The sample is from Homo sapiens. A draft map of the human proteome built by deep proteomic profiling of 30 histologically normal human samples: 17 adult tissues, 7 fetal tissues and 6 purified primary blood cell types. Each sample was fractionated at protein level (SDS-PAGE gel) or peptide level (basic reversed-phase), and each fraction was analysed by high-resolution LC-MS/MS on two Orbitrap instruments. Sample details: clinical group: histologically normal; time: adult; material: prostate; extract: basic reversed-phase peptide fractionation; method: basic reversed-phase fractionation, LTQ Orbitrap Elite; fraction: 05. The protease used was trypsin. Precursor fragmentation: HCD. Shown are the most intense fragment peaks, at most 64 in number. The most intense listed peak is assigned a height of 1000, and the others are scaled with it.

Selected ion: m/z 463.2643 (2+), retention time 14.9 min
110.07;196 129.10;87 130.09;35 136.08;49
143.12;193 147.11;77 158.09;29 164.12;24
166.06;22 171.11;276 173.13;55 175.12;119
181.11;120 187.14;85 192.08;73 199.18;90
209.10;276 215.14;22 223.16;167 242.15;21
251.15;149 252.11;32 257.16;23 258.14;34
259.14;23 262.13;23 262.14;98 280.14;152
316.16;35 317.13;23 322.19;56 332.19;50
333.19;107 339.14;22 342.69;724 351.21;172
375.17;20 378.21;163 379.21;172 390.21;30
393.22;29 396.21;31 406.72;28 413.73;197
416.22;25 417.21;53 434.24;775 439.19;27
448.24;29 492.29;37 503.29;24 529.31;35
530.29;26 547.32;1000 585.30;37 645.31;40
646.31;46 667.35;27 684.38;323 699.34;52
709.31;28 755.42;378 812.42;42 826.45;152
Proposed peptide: VAAHITGTR
Certainty: 99%
Other candidates: -
Calculated monoisotopic mass: 924.5141 Da; Mass error: -0.1 ppm; Bond coverage: 7 of 8; Taxon: Homo sapiens; Measured neutral mass: 924.514 Da; Residues whose order the peaks leave open: G7-T8
Fragment assignments:
imm. H	110.07
a2	143.12
y1-NH3	158.09
b2	171.11
y1	175.12
int AH-CO	181.11
int IT-CO	187.14
int AH	209.10
int IT	215.14
int HI-CO	223.16
b3	242.15
int HI	251.15
y2-NH3	259.14
int AAH	280.14
y3-NH3	316.16
int AHI	322.19
y3	333.19
y6++	342.69
a4	351.21
y7++	378.21
b4	379.21
int AAHI	393.22
y8++	413.73
y4-H2O	416.22
y4-NH3	417.21
y4	434.24
b5	492.29
y5-H2O	529.31
y5-NH3	530.29
y5	547.32
y6-NH3	667.35
y6	684.38
y7	755.42
y8	826.45